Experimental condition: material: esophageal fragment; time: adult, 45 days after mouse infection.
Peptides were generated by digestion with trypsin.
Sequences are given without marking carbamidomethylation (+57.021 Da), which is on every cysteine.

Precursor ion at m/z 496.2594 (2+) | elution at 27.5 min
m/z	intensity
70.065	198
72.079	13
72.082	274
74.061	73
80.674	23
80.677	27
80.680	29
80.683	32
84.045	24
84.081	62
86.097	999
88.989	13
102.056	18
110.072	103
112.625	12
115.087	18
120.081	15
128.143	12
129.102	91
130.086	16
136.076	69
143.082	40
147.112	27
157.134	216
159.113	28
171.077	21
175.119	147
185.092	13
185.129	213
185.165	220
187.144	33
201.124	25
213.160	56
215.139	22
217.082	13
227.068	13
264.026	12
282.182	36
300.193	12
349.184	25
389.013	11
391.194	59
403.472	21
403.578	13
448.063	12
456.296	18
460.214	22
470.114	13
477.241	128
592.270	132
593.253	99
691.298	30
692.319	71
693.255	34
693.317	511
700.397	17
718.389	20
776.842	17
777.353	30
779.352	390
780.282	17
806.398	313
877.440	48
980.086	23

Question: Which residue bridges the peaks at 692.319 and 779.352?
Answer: Gap 87.033: serine (S), residue mass 87.032.

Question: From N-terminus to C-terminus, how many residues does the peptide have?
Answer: Residues: 9.

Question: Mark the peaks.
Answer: 175.119 = y1 +R, 391.194 = y3 +TD, 593.253 = y5 +SD, 692.319 = y6 +V, 779.352 = y7 +S, 213.160 = b2 +VL, 300.193 = b3 +S, 282.182 = b3-H2O, 185.165 = a2, 201.124 = internal-LS, 217.082 = internal-DT, 72.082 = imm V, 74.061 = imm T, 86.097 = imm L/I

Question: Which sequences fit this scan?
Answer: VLSVSDTDR
Certainty: 0.95

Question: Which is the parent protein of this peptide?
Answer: Putative scythe/bat3 (A0A3Q0KKY7), residues 444 to 452.

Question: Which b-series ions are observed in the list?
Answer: b2 and b3.

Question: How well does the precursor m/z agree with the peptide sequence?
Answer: A theoretical m/z of 496.2564 puts the error at +6.1 ppm.